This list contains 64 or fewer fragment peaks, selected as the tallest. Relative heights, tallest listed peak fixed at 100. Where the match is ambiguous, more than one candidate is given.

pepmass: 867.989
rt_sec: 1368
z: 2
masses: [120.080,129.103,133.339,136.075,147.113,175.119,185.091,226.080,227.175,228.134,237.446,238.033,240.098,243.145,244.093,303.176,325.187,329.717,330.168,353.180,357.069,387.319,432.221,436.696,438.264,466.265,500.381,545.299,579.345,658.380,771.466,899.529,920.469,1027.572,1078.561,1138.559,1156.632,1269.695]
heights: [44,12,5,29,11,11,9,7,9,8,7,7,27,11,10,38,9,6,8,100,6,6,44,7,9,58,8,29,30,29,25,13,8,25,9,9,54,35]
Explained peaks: y1 (175.119), internal LL (227.175), b2 (240.098), y2 (303.176), a3 (325.187), b3 (353.180), y3 (432.221), b4 (466.265), y4 (545.299), b5 (579.345), y5 (658.380), y6 (771.466), y7 (899.529), y8 (1027.572), y9 (1156.632), y10 (1269.695)
Match: (-17.03)-QQLLLEQQLLLEQR
Probability: 0.99
Alternatives: none in contention
Mods: cyclisation to pyroglutamate on the N-terminus
Matched intensity: 69%
Backbone bonds with an ion: 12 of 13
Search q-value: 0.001
Residues whose order the peaks leave open: Q1-Q2

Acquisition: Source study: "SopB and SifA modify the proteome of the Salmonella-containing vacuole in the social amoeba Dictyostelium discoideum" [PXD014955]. Organisms in this study: Dictyostelium discoideum and Salmonella enterica subsp. enterica serovar Typhimurium str. 14028S. Proteins were cut into peptides with trypsin. Acquired on Q Exactive with HCD.